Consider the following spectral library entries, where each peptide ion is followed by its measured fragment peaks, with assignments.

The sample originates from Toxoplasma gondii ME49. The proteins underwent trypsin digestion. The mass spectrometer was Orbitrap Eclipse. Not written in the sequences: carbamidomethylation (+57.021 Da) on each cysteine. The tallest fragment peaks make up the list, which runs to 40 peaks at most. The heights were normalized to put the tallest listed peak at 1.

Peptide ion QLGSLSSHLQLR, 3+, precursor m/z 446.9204
840.469 → 0.497 <y7>
779.420 → 0.667
753.436 → 0.312 <y6>
728.362 → 0.394
727.359 → 0.347
700.364 → 0.295
699.364 → 0.265
666.351 → 1.000
632.326 → 0.519
611.305 → 0.200
549.307 → 0.205 <y10++>
545.288 → 0.247
529.347 → 0.599 <y4>
512.237 → 0.367
483.236 → 0.800
480.283 → 0.229
455.242 → 0.152
440.919 → 0.171 <p-H2O+++>
420.739 → 0.323 <y7++>
416.262 → 0.382 <y3>
377.221 → 0.173 <y6++>
350.688 → 0.153
349.173 → 0.290
333.706 → 0.286 <y5++>
320.172 → 0.406
303.145 → 0.231
234.145 → 0.635
233.165 → 0.302
228.133 → 0.146
216.134 → 0.165
199.180 → 0.520
197.128 → 0.452
196.144 → 0.298
175.119 → 0.392 <y1>
147.113 → 0.310
136.075 → 0.757
130.086 → 0.173
129.102 → 0.400
120.081 → 0.680
110.071 → 0.438 <imm H>
Conf.: confident